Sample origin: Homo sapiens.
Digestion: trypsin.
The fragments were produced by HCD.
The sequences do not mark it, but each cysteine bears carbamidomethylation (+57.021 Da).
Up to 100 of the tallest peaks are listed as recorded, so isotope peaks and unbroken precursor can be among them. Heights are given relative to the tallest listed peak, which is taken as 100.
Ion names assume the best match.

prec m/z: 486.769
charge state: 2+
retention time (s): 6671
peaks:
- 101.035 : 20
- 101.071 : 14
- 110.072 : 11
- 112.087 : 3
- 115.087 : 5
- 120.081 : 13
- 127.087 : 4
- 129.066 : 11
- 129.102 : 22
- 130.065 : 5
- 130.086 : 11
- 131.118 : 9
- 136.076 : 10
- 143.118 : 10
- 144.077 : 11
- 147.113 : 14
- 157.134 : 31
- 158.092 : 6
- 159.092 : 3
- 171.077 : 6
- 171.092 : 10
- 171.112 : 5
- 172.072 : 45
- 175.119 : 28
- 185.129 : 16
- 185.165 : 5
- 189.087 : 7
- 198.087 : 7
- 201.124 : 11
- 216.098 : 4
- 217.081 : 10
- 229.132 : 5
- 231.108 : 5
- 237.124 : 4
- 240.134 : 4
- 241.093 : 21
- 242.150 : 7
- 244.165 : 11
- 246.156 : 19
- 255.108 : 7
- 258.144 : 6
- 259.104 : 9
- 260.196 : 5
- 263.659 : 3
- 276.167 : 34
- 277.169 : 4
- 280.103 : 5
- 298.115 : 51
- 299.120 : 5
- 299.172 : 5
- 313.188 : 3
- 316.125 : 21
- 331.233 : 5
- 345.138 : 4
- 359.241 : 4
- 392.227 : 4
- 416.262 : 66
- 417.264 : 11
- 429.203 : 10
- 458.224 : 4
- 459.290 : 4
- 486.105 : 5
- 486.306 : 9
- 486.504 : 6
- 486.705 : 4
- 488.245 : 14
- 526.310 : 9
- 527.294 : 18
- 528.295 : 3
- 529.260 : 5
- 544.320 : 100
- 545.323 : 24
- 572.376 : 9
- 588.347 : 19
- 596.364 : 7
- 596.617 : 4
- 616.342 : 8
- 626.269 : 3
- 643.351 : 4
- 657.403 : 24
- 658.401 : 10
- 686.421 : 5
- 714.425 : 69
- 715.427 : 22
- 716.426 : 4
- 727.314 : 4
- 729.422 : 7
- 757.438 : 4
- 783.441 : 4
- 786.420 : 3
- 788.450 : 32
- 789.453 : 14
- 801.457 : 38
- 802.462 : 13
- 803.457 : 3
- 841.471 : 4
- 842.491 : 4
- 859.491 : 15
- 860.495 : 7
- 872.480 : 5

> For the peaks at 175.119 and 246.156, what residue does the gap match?
The gap amounts to 71.037; the matching residue is alanine (A) at residue mass 71.037.

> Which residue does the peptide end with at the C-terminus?
The residue is arginine (R).

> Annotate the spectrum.
175.12 y1+ +R | 246.16 y2+ +A | 359.24 y3+ +L | 416.26 y4+ +G | 544.32 y5+ +Q | 657.40 y6+ +I | 714.43 y7+ +G | 801.46 y8+ +S | 101.04 b1+ +[+43.0058]-G | 172.07 b2+ +A | 259.10 b3+ +S | 316.13 b4+ +G | 158.09 y1-NH3+ | 229.13 y2-NH3+ | 527.29 y5-NH3+ | 783.44 y8-H2O+ | 392.23 y8-H2O++ | 241.09 b3-H2O+ | 298.12 b4-H2O+ | 144.08 a2+ | 231.11 a3+ | 143.12 GI-CO internal | 157.13 LA-CO internal | 171.11 GI internal | 185.13 LA internal | 198.09 ASG-H2O internal | 216.10 ASG internal | 240.13 SGI-H2O internal | 242.15 IQ internal | 258.14 SGI internal | 299.17 GIQ internal | 101.07 imm Q | 112.09 imm R-NH3 | 299.12 b4-H2O+ M+1 | 417.26 y4+ M+1 | 528.30 y5-NH3+ M+1 | 545.32 y5+ M+1 | 658.40 y6+ M+1 | 715.43 y7+ M+1 | 716.43 y7+ M+2 | 802.46 y8+ M+1

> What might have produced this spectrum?
  [+43.0058]-GASGIQGLAR 90%

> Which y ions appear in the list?
y1, y2, y3, y4, y5, y6, y7 and y8.